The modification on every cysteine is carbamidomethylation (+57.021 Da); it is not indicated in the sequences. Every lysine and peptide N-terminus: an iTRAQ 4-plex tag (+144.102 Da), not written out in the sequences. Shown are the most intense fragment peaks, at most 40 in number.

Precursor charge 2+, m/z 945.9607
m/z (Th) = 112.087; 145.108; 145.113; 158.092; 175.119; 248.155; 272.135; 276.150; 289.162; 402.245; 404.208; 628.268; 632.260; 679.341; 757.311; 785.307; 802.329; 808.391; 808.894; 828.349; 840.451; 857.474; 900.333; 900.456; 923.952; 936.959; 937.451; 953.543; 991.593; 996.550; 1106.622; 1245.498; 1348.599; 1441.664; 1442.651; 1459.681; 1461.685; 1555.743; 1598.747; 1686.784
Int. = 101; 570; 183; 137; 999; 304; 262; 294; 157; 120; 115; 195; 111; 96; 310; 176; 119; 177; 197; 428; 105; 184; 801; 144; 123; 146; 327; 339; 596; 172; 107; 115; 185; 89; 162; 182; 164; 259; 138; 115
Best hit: MPCTEDYLSLILNR and a sodium ion in place of a proton (+21.982 Da), position not fixed by the fragments (40%)
Precursor neutral mass: 1889.907 Da
Explained peaks: 112.087 -> Imm-R-NH3; 145.108 -> whole tag; 158.092 -> y1-NH3; 175.119 -> y1; 248.155 -> a1; 272.135 -> y2-NH3; 276.150 -> b1; 289.162 -> y2; 402.245 -> y3; 757.311 -> a5; 785.307 -> b5; 808.391 -> y13++; 808.894 -> y13++ M+1; 900.333 -> b6; 936.959 -> precursor-H2O++; 937.451 -> precursor-NH3++; 991.593 -> y8; 1106.622 -> y9; 1245.498 -> b9-H2O; 1598.747 -> y13-NH3

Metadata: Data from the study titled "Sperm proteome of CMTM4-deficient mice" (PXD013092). Sample organism: Mus musculus. Proteins were digested with trypsin. For these measurements the instrument was Q Exactive.